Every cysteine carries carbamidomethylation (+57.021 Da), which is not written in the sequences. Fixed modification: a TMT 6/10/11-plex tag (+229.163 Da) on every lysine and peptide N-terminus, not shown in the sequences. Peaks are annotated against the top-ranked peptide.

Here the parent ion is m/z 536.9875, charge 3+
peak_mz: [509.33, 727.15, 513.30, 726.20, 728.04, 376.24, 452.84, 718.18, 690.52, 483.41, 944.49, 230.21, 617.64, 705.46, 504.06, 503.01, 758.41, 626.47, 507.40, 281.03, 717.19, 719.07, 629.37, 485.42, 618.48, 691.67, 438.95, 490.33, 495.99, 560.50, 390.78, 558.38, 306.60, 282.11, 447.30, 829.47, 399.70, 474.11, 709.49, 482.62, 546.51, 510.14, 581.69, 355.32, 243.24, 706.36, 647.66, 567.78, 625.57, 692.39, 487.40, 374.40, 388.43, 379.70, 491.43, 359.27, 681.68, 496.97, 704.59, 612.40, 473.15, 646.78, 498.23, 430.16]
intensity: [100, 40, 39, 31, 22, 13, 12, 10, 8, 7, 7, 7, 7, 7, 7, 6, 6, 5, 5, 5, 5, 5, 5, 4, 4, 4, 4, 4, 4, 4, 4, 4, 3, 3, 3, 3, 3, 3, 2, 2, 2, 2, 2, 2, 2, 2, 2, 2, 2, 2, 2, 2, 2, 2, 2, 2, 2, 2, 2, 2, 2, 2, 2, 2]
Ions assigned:
y1	376.24
b4++	452.84
y4	705.46
y2	490.33
b6++	560.50
y4 M+1	706.36
y2 M+1	491.43
Suggested sequence: SKTESQNK
Probability correct: 90%
Molecular formula: C60[13C]12H124N15[15N]3O22; Calculated mass: 1607.9451 Da; Precursor error: -2.8 ppm; Intensity explained: 9%; Cleavages seen: 3 of 7; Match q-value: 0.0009; From protein: Myopalladin (Mypn, Q5DTJ9); Residues whose order the peaks leave open: S1-E4, S5-Q6

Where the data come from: The sample was sourced from Mus musculus. Conditions of this sample: strain: C57BL/6 background; material: tibialis anterior muscle; health: mixed: healthy and Duchenne muscular dystrophy models; time: 16 weeks of age; multiplexed genotypes: wild type, mdx, mdx52 (3 mice each). Protease: trypsin. The peptide ions were fragmented by CID; the mass spectrometer was Q Exactive. The fragment scans are low resolution (about ±0.5 m/z).